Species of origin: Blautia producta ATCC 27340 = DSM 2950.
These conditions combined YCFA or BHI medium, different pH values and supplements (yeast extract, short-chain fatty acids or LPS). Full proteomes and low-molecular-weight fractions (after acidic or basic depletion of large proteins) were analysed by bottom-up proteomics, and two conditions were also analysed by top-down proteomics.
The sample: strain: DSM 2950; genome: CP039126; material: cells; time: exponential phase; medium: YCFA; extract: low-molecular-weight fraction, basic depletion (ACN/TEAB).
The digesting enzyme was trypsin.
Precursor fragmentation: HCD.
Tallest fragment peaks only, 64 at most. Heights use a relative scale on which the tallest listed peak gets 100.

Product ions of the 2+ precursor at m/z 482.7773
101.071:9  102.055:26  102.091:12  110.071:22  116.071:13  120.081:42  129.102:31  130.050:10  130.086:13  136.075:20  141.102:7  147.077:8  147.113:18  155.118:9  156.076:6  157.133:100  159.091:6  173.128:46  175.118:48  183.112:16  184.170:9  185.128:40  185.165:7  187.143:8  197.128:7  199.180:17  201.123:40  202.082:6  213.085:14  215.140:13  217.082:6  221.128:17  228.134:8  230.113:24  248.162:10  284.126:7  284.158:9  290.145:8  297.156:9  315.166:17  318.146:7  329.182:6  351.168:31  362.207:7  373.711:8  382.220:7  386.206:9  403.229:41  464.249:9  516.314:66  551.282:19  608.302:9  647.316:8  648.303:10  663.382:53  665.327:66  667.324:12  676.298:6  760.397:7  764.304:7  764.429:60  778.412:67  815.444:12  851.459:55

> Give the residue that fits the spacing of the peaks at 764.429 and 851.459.
The peaks are 87.030 apart, matching serine (S) with residue mass 87.032.

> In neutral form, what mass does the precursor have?
Taking the proton mass 1.00728 off the m/z and then multiplying by 2 gives 963.540 Da.

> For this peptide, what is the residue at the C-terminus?
Arginine, written R.

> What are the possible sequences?
LSTFILDR, 99%

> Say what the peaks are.
516.314 -> y4 | 764.429 -> y6 | 851.459 -> y7 | 663.382 -> y5 | 175.118 -> y1 | 173.128 -> a2 | 120.081 -> Imm-F | 403.229 -> y3 | 201.123 -> b2 | 183.112 -> b2-H2O | 386.206 -> y3-NH3 | 284.158 -> b3-H2O | 290.145 -> y2 | 373.711 -> y6-H2O^2+ | 362.207 -> int. TFI

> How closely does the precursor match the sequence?
That is an error of +1.2 ppm, since the calculated m/z is 482.7767.